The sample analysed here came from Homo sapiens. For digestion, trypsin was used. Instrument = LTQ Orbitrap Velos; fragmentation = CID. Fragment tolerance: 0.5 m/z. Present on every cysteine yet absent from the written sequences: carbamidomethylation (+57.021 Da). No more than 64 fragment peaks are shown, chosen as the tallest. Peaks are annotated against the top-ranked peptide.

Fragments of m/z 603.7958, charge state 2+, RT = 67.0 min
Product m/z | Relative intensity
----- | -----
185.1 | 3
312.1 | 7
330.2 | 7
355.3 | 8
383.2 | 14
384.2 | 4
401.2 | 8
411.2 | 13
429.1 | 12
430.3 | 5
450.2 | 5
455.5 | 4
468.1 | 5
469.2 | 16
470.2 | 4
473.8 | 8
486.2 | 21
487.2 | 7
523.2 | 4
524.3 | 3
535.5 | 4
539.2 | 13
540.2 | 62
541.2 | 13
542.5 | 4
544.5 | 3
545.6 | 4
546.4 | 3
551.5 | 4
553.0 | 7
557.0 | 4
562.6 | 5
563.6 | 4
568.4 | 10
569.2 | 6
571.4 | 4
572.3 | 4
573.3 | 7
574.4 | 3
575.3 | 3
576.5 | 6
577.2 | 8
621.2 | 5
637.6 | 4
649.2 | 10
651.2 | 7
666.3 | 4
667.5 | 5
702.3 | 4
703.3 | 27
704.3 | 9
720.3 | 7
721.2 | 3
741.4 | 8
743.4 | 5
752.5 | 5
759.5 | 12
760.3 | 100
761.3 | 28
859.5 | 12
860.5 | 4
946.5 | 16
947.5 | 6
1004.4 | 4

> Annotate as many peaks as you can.
- 185.1: y1
- 355.3: y3
- 469.2: y4
- 540.2: y5
- 703.3: y6
- 760.3: y7
- 859.5: y8
- 946.5: y9
- 539.2: y10^2
- 743.4: y7-17
- 429.1: b4-18
- 486.2: b5-18
- 649.2: b6-18
- 720.3: b7-18
- 1004.4: b10-18
- 470.2: y4 isotope
- 487.2: b5-18 isotope
- 541.2: y5 isotope
- 704.3: y6 isotope
- 721.2: b7-18 isotope
- 761.3: y7 isotope
- 860.5: y8 isotope
- 947.5: y9 isotope

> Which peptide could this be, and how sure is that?
EMSVGYANGIR[Label:13C(6)15N(4)]
Estimated confidence: 0.99

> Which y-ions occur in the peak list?
y1, y3, y4, y5, y6, y7, y8, y9 and y10.

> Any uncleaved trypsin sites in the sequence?
Missed cleavages: none.

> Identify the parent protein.
Pyruvate dehydrogenase phosphatase regulatory subunit, mitochondrial (PDPR, Q8NCN5), residues 655 to 665.